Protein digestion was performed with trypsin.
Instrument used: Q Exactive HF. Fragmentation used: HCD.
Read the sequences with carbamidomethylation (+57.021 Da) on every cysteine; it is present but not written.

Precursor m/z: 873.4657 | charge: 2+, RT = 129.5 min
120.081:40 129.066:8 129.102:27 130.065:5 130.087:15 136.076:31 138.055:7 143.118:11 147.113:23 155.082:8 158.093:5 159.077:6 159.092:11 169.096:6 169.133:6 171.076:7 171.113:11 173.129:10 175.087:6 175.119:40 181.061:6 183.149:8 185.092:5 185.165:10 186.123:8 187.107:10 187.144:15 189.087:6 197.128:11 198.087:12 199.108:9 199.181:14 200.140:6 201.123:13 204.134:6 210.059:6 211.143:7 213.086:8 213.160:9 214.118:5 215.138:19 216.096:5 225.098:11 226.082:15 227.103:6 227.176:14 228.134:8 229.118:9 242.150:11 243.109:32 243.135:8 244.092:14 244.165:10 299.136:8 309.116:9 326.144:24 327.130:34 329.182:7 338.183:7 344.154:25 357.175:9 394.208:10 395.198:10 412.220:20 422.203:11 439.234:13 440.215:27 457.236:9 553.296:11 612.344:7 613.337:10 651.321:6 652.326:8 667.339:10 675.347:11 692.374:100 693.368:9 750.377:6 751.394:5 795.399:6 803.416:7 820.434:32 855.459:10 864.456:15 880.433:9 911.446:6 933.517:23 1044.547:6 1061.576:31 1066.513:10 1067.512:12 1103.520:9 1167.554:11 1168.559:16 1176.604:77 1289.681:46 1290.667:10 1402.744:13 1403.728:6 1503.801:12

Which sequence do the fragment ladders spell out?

The neutral mass of the precursor (m/z 873.4657, 2+) is 1744.917 Da.

y series, C-terminal residue first, counted from water plus a proton (19.018):
y1 175.119: +156.101 = R
y2 338.183: +163.064 = Y
y 692.374: +354.191 = an open gap
y 820.434: +128.060 = Q
y 933.517: +113.083 = L/I
y 1061.576: +128.059 = Q
y 1176.604: +115.028 = D
y 1289.681: +113.077 = L/I
y 1503.801: +214.120 = maybe L/I + T; order not shown
From the last y ion up to MH+: 242.12 = maybe E + L/I, or K + N; order not shown

Reading from the N-terminal end, the b series starts at a proton (1.007):
b2 243.109: +242.102 = maybe N + Q; order not shown
b3 344.154: +101.045 = T
b4 457.236: +113.082 = L/I

These singly charged ions give only part of the sequence: {242.102}TLLDQLQ{354.191}YR. Leu and Ile weigh the same, so both are written L.

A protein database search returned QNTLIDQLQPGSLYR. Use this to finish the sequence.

QN weighs 242.102, for the gap of 242.102.
PGSL weighs 354.190, for the gap of 354.191.
Whole peptide: calculated 1744.911 Da, measured 1744.917.

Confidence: 99%
Interpreted peaks:
y1: 175.119
y2: 338.183
y6: 692.374
y7: 820.434
y8: 933.517
y9: 1061.576
y10: 1176.604
y11: 1289.681
y13: 1503.801
b2: 243.109
b3: 344.154
b4: 457.236
y1-NH3: 158.093
y6-NH3: 675.347
y9-NH3: 1044.547
y12-NH3++: 693.368
b2-H2O: 225.098
b2-NH3: 226.082
b3-H2O: 326.144
b3-NH3: 327.130
b4-H2O: 439.234
b4-NH3: 440.215
b5-NH3: 553.296
b6-H2O: 667.339
b7-H2O: 795.399
prec-H2O++: 864.456
int PG: 155.082
int SL-CO: 173.129
int TL-CO: 187.144
int TL-H2O: 197.128
int NT-H2O: 198.087
int LI-CO: 199.181
int SL: 201.123
int TL: 215.138
int NT: 216.096
int LI: 227.176
int ID: 229.118
int QL: 242.150
int DQ: 244.092
int NTL: 329.182
int IDQ: 357.175
Imm-Y: 136.076